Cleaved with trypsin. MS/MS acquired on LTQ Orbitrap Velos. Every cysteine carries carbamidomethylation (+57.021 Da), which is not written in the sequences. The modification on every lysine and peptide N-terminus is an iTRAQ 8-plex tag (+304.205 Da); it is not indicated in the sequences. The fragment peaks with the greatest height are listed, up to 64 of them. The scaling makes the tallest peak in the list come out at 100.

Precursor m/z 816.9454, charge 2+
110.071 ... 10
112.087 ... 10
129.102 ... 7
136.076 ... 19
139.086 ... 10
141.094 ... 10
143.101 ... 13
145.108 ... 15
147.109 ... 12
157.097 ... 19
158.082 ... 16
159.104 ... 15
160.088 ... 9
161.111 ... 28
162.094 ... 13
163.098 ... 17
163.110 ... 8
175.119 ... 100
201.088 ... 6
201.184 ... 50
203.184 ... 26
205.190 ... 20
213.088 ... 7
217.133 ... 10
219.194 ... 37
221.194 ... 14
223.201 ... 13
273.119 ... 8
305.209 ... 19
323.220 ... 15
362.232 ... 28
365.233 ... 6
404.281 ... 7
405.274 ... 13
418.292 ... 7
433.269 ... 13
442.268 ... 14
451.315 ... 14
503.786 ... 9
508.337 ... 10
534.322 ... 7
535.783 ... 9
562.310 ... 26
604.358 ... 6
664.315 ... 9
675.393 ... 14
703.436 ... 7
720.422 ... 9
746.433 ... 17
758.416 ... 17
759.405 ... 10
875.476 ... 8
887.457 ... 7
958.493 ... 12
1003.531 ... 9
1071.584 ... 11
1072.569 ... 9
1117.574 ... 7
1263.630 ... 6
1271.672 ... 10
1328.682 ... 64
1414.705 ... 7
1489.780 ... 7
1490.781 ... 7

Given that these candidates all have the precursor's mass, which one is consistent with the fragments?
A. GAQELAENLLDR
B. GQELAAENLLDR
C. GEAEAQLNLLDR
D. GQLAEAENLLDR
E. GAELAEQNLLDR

E
In terms of matched b and y ions, the counts are 8 for A, 6 for B, 7 for C, 6 for D and 14 for E.

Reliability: near certain, 99%
Ion assignments: 112.087 is R-NH3 immonium, 175.119 is y1, 273.119 is y2-NH3, 362.232 is b1, 405.274 is a2, 433.269 is b2, 534.322 is a3, 562.310 is b3, 675.393 is b4, 746.433 is b5, 758.416 is y6, 875.476 is b6, 887.457 is y7, 958.493 is y8, 1003.531 is b7, 1071.584 is y9, 1117.574 is b8, 1271.672 is y11